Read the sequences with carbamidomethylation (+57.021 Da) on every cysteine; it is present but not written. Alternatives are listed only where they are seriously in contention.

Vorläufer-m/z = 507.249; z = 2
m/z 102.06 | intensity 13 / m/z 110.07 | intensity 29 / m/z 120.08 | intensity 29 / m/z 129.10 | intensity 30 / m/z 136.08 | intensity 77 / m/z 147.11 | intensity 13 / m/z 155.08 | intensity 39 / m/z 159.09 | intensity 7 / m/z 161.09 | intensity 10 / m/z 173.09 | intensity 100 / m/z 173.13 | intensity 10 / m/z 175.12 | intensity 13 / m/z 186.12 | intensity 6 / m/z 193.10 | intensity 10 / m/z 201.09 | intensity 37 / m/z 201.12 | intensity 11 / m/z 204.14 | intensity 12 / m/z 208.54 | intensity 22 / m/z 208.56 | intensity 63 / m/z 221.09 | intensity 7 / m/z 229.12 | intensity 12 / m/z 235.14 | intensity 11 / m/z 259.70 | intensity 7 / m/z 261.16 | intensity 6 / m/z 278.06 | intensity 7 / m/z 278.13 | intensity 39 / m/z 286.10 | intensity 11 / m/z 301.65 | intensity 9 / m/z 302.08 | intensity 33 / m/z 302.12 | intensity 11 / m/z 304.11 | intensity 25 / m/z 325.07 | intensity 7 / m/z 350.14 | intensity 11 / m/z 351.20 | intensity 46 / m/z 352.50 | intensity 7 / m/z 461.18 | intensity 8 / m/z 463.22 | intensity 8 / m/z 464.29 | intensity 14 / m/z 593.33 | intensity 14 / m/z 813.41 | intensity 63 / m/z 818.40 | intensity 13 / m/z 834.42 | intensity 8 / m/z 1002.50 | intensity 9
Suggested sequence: AEGYELFGK
Confidence: 99%
Molecular formula: C47H68N10O15
Calculated monoisotopic mass: 1012.4866 Da
Precursor neutral mass: 1012.483 Da
Annotation:
- 173.09: a2
- 136.08: imm Y
- 813.41: y7
- 351.20: y3
- 201.09: b2
- 129.10: y1-H2O
- 120.08: imm F
- 464.29: y4
- 593.33: y5
- 102.06: imm E
- 147.11: y1
- 204.14: y2
- 350.14: EGY internal
- 193.10: GY-CO internal
- 463.22: y8-NH3^2
- 221.09: GY internal
- 261.16: LF internal
- 186.12: y2-H2O

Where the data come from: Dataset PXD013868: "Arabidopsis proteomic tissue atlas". Sample: Arabidopsis thaliana. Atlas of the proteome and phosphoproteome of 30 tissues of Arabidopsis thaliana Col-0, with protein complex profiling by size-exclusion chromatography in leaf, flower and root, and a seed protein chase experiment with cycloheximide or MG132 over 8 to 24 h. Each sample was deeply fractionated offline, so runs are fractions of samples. The sample: strain: Columbia-0; genotype: wild type. Proteolytic enzyme: trypsin. Acquisition: HCD on Q Exactive HF.